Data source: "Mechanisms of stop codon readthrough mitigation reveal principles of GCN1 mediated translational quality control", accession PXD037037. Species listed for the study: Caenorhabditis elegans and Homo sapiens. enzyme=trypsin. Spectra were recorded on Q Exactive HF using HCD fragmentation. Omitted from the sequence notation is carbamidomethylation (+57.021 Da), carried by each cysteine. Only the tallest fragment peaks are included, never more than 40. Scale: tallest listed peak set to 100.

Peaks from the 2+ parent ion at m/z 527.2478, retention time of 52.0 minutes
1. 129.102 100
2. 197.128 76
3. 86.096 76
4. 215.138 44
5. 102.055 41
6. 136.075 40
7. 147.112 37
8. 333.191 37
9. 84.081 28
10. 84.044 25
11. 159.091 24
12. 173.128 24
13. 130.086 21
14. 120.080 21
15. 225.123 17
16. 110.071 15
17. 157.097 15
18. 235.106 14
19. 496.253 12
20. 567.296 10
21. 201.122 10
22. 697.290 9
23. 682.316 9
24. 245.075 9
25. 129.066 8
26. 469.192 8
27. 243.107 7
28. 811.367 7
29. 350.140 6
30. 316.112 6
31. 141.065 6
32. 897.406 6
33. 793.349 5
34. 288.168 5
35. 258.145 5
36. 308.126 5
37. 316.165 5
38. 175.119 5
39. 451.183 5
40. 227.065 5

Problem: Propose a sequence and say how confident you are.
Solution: ELEDAYWK - secure

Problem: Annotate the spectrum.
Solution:
147.11: y(1)
333.19: y(2)
496.25: y(3)
567.30: y(4)
682.32: y(5)
811.37: y(6)
129.10: y(1)-H2O
130.09: y(1)-NH3
316.17: y(2)-NH3
793.35: y(6)-H2O
225.12: b(2)-H2O
469.19: b(4)-H2O
102.06: a(1)
215.14: a(2)
227.07: int. ED-H2O
235.11: int. AY
245.08: int. ED
316.11: int. EDA
84.04: Imm-E-H2O
84.08: Imm-K-NH3
86.10: Imm-L/I
136.08: Imm-Y
159.09: Imm-W

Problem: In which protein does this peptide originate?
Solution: Coiled-coil domain-containing protein 124 (CCDC124, Q96CT7, Homo sapiens), residues 33 to 40.